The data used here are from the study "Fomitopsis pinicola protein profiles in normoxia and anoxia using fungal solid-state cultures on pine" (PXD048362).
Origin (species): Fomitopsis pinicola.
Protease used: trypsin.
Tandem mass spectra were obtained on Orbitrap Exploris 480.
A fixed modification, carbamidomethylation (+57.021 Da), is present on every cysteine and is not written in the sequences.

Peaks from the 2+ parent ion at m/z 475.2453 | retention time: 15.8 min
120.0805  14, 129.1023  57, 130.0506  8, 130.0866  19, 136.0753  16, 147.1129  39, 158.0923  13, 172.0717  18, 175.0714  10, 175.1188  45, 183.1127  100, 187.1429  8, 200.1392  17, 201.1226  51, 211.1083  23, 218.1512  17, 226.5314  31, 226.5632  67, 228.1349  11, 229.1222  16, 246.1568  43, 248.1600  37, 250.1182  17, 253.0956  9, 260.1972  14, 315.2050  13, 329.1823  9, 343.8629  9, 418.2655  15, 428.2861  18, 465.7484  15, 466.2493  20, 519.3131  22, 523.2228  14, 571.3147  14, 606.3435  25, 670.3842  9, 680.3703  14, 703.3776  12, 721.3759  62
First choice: EVDSTGTLK (prob. 99%)
Theoretical neutral mass: 948.4764 Da; Share of listed intensity explained: 34%; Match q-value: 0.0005; Precursor neutral mass: 948.476 Da; Order not shown by the fragments: E1-V2, G6-T7
Ion assignments:
120.0805  14 = n/a, 129.1023  57 = y1-H2O, 130.0506  8 = n/a, 130.0866  19 = y1-NH3, 136.0753  16 = n/a, 147.1129  39 = y1, 158.0923  13 = n/a, 172.0717  18 = n/a, 175.0714  10 = n/a, 175.1188  45 = n/a, 183.1127  100 = n/a, 187.1429  8 = n/a, 200.1392  17 = n/a, 201.1226  51 = a2, 211.1083  23 = b2-H2O, 218.1512  17 = n/a, 226.5314  31 = n/a, 226.5632  67 = n/a, 228.1349  11 = n/a, 229.1222  16 = n/a, 246.1568  43 = n/a, 248.1600  37 = n/a, 250.1182  17 = n/a, 253.0956  9 = n/a, 260.1972  14 = y2, 315.2050  13 = n/a, 329.1823  9 = n/a, 343.8629  9 = n/a, 418.2655  15 = y4, 428.2861  18 = n/a, 465.7484  15 = n/a, 466.2493  20 = n/a, 519.3131  22 = y5, 523.2228  14 = n/a, 571.3147  14 = n/a, 606.3435  25 = y6, 670.3842  9 = n/a, 680.3703  14 = n/a, 703.3776  12 = n/a, 721.3759  62 = y7